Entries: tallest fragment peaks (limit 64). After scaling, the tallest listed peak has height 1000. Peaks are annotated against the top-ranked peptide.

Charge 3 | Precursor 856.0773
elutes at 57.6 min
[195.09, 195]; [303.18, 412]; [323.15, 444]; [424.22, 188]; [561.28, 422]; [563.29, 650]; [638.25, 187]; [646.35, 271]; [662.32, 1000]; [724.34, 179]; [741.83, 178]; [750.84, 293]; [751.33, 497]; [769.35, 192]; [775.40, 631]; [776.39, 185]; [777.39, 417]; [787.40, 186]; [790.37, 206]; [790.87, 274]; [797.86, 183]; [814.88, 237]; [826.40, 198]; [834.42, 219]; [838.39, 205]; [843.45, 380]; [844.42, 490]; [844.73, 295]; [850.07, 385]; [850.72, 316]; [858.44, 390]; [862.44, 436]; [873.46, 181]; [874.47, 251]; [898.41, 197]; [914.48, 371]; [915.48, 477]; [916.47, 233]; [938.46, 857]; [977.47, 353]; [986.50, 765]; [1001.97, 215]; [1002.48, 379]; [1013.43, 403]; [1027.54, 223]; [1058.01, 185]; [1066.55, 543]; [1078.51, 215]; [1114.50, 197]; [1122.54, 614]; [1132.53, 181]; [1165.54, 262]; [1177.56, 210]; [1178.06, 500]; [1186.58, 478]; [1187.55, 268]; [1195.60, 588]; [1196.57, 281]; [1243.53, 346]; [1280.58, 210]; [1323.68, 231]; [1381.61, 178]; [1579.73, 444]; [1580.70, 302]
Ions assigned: {"303.18": "y2 +QR", "646.35": "y5 +ITE", "775.40": "y6 +E", "938.46": "y7 +Y", "1066.55": "y8 +K", "1195.60": "y9 +E", "1323.68": "y10 +K", "777.39": "y12++ +TE", "1058.01": "y17++", "1122.54": "y18++ +E", "1186.58": "y19++ +Q", "323.15": "b2 +H[Carbamidomethyl]Q", "638.25": "b5 +EGE", "751.33": "b6 +I", "898.41": "b7 +F", "1013.43": "b8 +D", "1114.50": "b9 +T", "1243.53": "b10 +E", "750.84": "b12++ +KE", "814.88": "b13++ +K", "1132.53": "b18++", "826.40": "y13-NH3++", "1178.06": "y19-NH3++", "741.83": "b12-H2O++", "1187.55": "b19-H2O++", "850.07": "precursor-H2O+++"}
Best hit: H[Carbamidomethyl]QEGEIFDTEKEKYEITEQR
Confidence in the match: 0.90
Modified residues: carbamidomethylation on H1 | Molecular formula: C110H168N30O41 | Monoisotopic mass: 2565.1983 Da | Share of listed intensity explained: 45% | Bonds covered: 15 of 19 | Organism: Homo sapiens | Observed mass: 2565.210 Da

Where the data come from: Species: Homo sapiens. Experimental condition: material: cells; extract: anti-Flag immunoprecipitation. For digestion, trypsin was used. Fragmentation was carried out by HCD, with Q Exactive HF as the instrument.